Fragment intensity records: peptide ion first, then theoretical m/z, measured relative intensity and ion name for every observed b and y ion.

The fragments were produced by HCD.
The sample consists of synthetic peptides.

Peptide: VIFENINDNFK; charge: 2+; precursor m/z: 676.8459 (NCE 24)
147.113	2	y1+
213.160	42	b2+
294.181	3	y2+
360.228	9	b3+
408.224	4	y3+
489.271	5	b4+
523.251	4	y4+
570.770	48	y9++
603.314	4	b5+
627.312	7	y10++
637.294	21	y5+
716.398	5	b6+
750.378	11	y6+
864.421	32	y7+
993.464	28	y8+
1140.532	100	y9+
1206.579	1	b10+
1253.616	3	y10+

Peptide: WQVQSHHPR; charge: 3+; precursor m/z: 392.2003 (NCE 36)
175.119	36	y1+
205.119	6	y3++
272.172	100	y2+
273.648	10	y4++
315.145	3	b2+
317.164	6	y5++
381.194	2	y6++
409.231	52	y3+
430.728	3	y7++
546.290	22	y4+
633.322	42	y5+
761.380	25	y6+
860.449	3	y7+

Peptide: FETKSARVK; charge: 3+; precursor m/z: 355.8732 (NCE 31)
147.113	15	y1+
246.181	3	y2+
277.118	11	b2+
280.679	6	y5++
344.727	18	y6++
395.251	32	y7++
402.282	4	y3+
410.719	2	b7++
459.772	17	y8++
473.319	19	y4+
560.352	100	y5+
688.446	14	y6+
789.494	1	y7+